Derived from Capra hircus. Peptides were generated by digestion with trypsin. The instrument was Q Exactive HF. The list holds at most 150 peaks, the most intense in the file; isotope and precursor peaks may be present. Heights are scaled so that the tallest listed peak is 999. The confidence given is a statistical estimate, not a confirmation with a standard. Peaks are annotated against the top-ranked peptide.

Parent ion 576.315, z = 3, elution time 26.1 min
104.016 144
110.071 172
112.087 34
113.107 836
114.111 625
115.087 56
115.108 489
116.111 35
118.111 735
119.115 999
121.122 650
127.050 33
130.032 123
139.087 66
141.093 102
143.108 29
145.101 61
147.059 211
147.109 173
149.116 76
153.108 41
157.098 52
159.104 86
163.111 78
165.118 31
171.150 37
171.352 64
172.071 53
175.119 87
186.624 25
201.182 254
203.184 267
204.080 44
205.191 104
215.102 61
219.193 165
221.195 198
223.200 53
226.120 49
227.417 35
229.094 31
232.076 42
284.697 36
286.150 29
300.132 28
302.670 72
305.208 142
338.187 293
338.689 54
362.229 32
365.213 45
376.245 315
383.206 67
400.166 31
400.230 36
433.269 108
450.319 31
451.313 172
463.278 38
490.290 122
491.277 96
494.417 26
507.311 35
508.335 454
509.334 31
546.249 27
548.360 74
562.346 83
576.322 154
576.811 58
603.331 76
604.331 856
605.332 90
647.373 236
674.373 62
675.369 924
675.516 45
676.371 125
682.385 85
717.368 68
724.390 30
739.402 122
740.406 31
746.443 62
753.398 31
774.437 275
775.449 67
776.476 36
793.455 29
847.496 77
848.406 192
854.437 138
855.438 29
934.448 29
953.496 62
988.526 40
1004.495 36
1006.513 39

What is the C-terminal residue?
Lysine [K].

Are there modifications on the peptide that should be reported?
Yes, the peptide has an iTRAQ 8-plex tag on the N-terminus, propionamide on C10 and an iTRAQ 8-plex tag on K12.

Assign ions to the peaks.
119.12 is tag reporter | 675.37 is b5+ | 604.33 is b4+ | 113.11 is tag reporter | 118.11 is tag reporter | 121.12 is tag reporter | 114.11 is tag reporter | 115.11 is tag reporter | 508.34 is y2+ | 376.25 is b1+ | 774.44 is b6+ | 647.37 is a5+ | 451.31 is y1+ | 305.21 is intact tag | 854.44 is y5+ | 676.37 is b5+ isotope | 490.29 is b3+ | 739.40 is y4+ | 433.27 is b2+ | 605.33 is b4+ isotope | 682.39 is y3+ | 746.44 is a6+ | 953.50 is y6+ | 215.10 is internal-VD | 172.07 is internal-GN | 988.53 is b8+ | 116.11 is tag reporter | 229.09 is internal-GGN | 740.41 is y4+ isotope | 509.33 is y2+ isotope | 855.44 is y5+ isotope

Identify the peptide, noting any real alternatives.
- [iTRAQ8plex]-AGGNAVVDGC[Propionamide]GK[iTRAQ8plex]: 90%